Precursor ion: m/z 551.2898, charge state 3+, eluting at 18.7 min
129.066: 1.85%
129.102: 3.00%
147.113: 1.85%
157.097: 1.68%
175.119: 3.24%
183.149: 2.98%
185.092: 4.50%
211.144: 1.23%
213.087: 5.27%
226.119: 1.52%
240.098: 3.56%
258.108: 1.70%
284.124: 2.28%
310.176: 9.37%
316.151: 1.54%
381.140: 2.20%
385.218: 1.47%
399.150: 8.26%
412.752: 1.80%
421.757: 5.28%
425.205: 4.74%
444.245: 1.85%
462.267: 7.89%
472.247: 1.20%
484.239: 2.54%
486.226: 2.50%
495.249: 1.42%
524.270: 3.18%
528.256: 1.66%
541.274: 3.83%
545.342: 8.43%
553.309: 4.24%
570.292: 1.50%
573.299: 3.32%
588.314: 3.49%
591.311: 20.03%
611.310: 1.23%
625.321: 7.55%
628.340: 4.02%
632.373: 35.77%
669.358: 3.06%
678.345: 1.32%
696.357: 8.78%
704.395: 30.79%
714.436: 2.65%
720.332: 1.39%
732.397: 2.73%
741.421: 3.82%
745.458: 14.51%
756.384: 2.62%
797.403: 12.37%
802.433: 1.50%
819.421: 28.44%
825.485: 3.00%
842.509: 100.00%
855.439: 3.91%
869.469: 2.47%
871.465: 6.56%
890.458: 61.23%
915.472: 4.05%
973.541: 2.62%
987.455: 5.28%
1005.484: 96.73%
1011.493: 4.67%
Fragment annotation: y1-H2O (129.102); y1 (147.113); a2 (157.097); b2 (185.092); y2 (310.176); y3 (425.205); b5-H2O (495.249); y4 (524.270); y10++ (570.292); y5 (625.321); y6-H2O (678.345); y6 (696.357); b7 (756.384); y7 (797.403); y9 (1011.493)
Candidate sequences:
  SPQSLKDVTATVDYK, 90%
Formula: C72H118N18O26
Matched intensity: 12%
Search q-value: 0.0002
Another precursor seems to contribute: EQPLSGTVLR (2+, m/z 550.31): y1 (175.119); b2 (258.108); y5 (545.342); y6 (632.373); y7 (745.458); y8 (842.509)

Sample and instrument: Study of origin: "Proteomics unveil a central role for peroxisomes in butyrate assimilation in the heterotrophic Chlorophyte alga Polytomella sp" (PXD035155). Derived from Polytomella sp. SAG 198.80. Experimental condition: strain: SAG 198.80; material: cells; medium: HBP medium with butyrate (1 gC/L); time: exponential growth phase. Protease for the digest: trypsin. Instrument for these spectra: Q Exactive HF.